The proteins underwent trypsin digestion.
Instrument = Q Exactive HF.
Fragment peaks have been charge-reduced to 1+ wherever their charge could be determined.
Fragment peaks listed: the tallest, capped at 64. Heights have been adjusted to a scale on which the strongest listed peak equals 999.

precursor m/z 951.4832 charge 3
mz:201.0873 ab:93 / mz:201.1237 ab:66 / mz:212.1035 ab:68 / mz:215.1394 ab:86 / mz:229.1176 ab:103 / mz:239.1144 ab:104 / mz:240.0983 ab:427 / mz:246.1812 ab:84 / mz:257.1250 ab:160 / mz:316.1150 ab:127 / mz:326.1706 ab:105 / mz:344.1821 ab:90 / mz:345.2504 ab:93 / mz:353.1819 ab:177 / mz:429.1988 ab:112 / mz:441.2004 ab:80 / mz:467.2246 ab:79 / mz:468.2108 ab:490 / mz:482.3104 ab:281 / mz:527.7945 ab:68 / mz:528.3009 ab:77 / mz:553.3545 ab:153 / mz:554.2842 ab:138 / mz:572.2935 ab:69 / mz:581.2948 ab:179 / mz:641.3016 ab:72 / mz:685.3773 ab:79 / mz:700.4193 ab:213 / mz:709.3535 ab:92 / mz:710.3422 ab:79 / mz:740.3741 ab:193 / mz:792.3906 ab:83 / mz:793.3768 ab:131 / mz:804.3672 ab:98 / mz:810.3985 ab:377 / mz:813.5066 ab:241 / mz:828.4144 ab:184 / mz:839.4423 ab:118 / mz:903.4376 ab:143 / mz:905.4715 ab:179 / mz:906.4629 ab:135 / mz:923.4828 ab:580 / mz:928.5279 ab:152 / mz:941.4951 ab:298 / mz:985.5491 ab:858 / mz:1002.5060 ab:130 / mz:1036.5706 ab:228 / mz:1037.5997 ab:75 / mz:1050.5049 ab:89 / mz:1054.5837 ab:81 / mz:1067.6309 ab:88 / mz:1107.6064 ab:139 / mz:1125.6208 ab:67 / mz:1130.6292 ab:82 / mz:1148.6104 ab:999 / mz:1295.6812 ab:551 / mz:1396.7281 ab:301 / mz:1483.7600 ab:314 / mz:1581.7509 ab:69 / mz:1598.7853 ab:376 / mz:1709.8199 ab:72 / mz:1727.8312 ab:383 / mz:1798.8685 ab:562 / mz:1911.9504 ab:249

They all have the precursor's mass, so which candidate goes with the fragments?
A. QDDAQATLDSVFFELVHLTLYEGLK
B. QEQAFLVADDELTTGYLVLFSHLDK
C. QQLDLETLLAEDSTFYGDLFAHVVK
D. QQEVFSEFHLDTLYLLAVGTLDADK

C, i.e. QQLDLETLLAEDSTFYGDLFAHVVK. Number of matched b and y ions: 0 for A, 1 for B, 20 for C and 1 for D.

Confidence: 99%
Identified fragments: 246.1812: y2 | 345.2504: y3 | 482.3104: y4 | 700.4193: y6 | 813.5066: y7 | 928.5279: y8 | 985.5491: y9 | 1148.6104: y10 | 1295.6812: y11 | 1396.7281: y12 | 1483.7600: y13 | 1598.7853: y14 | 1727.8312: y15 | 1798.8685: y16 | 1911.9504: y17 | 257.1250: b2 | 828.4144: b7 | 941.4951: b8 | 1054.5837: b9 | 1125.6208: b10 | 1581.7509: y14-NH3 | 1709.8199: y15-H2O | 239.1144: b2-H2O | 240.0983: b2-NH3 | 353.1819: b3-NH3 | 467.2246: b4-H2O | 468.2108: b4-NH3 | 581.2948: b5-NH3 | 709.3535: b6-H2O | 710.3422: b6-NH3 | 810.3985: b7-H2O | 923.4828: b8-H2O | 1036.5706: b9-H2O | 1107.6064: b10-H2O | 201.0873: internal AE | 201.1237: internal LD-CO | 215.1394: internal TL | 229.1176: internal LD | 316.1150: internal AED | 326.1706: internal LET-H2O | 344.1821: internal LET | 429.1988: internal LAED